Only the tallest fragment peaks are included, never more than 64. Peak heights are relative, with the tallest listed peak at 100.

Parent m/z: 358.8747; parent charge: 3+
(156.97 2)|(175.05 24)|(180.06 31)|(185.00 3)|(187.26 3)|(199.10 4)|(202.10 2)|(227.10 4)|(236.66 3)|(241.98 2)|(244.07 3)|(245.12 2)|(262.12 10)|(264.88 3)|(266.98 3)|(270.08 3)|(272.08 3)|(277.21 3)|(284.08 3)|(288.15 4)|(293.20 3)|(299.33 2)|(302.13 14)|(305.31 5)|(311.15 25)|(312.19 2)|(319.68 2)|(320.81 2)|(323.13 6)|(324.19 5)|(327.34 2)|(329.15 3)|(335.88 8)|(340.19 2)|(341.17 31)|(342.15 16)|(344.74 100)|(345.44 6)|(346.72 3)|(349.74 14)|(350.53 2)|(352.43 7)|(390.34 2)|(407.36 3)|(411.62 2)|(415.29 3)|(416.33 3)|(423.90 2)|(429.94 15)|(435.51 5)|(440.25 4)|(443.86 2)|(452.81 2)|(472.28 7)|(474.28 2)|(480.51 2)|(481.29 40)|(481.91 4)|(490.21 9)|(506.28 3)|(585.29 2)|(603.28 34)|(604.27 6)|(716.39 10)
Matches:
1. IGRFEIPSR [0.99]
Modified residues: none
Theoretical neutral mass: 1073.5982 Da
Error: +3.8 ppm
Share of listed intensity explained: 43%
Organism: Acidithiobacillus caldus
Stretches of unproven order: G2-F4
Fragment matches:
mz,ion
481.29,y8 2+
603.28,b5
180.06,y3 2+
341.17,y3-H2O
175.05,y1
302.13,b5 2+
349.74,b6-H2O 2+
716.39,b6
262.12,y2
472.28,y4
604.27,b5 isotope
244.07,y2-H2O
236.66,y4 2+
474.28,b4
585.29,b5-H2O

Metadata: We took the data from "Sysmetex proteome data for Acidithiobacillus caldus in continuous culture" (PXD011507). Taxonomy: Acidithiobacillus caldus. Protease: trypsin. Mass spectrometer LTQ Orbitrap Elite, fragmentation CID. Low-resolution MS/MS; allow 0.5 m/z on fragment masses.